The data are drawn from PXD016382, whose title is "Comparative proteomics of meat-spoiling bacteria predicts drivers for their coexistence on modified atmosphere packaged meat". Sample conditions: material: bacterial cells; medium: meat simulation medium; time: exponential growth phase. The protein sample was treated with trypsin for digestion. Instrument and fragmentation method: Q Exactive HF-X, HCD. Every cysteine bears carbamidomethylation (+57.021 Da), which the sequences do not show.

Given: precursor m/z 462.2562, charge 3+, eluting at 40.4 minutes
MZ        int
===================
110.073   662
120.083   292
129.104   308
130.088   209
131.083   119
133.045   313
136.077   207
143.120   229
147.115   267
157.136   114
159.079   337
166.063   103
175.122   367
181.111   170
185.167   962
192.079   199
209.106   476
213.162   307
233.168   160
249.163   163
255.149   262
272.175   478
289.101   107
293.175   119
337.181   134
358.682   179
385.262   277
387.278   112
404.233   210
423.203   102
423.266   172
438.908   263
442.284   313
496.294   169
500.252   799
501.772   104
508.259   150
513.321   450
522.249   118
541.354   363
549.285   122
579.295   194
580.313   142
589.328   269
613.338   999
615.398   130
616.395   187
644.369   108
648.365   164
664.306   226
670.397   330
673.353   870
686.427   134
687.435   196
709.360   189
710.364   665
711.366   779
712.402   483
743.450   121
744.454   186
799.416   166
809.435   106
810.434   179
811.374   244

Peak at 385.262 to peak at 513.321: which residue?
The residue mass of glutamine (Q) is 128.059, which matches the gap of 128.059.

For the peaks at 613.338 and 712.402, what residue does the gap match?
Between the peaks lies a gap of 99.064, matching valine (V), for which the residue mass is 99.068.

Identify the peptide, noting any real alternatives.
  VREDIVCQLPR (prob. 99%)

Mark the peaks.
120.083 [b2-NH3++] | 133.045 [imm C(cam)] | 175.122 [y1+] | 255.149 [y2-NH3+] | 272.175 [y2+] | 337.181 [y5++] | 385.262 [y3+] | 496.294 [y4-NH3+] | 500.252 [b4+] | 513.321 [y4+] | 613.338 [b5+] | 673.353 [y5+] | 712.402 [b6+]